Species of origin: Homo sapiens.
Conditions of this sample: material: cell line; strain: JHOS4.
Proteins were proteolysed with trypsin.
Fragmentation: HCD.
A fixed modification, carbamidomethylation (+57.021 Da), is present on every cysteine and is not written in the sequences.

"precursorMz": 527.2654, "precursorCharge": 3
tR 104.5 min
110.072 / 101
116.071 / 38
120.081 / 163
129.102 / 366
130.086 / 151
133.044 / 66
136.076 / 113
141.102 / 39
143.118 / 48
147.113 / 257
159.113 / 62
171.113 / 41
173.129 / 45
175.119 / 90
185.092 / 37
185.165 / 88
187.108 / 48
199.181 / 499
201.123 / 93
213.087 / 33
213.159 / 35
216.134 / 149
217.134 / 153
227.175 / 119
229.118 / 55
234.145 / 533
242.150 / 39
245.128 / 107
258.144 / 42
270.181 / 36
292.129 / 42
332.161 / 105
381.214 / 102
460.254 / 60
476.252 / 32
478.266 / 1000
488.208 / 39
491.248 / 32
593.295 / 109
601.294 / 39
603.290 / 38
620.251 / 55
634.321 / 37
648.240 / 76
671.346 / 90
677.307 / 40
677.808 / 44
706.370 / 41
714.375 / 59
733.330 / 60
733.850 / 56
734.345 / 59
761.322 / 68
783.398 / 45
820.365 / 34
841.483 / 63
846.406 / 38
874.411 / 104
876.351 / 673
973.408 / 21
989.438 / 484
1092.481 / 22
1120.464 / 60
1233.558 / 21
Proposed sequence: ILSRDECIDPFSK
Reliability: very high, 99%
Formula: C68H110N18O23S | Matched intensity: 62% | Protein match: RNA polymerase II subunit A C-terminal domain phosphatase (CTDP1, Q9Y5B0) | Protein positions: 271-283 | Measured neutral mass: 1578.774 Da
Fragment assignments: 147.113 y1; 234.145 y2; 381.214 y3; 478.266 y4; 593.295 y5; 706.370 y6; 677.307 y11^2+; 733.850 y12^2+; 227.175 b2; 714.375 b6; 874.411 b7; 129.102 y1-H2O; 130.086 y1-NH3; 216.134 y2-H2O; 460.254 y4-H2O; 1092.481 y9-H2O; 199.181 a2; 173.129 int(LS-CO); 185.092 int(DP-CO); 201.123 int(LS); 213.087 int(DP); 217.134 int(PF-CO); 229.118 int(ID); 245.128 int(PF); 332.161 int(PFS); 488.208 int(SRDE); 120.081 F immonium; 133.044 C(cam) immonium; 677.808 y11^2+ isotope; 734.345 y12^2+ isotope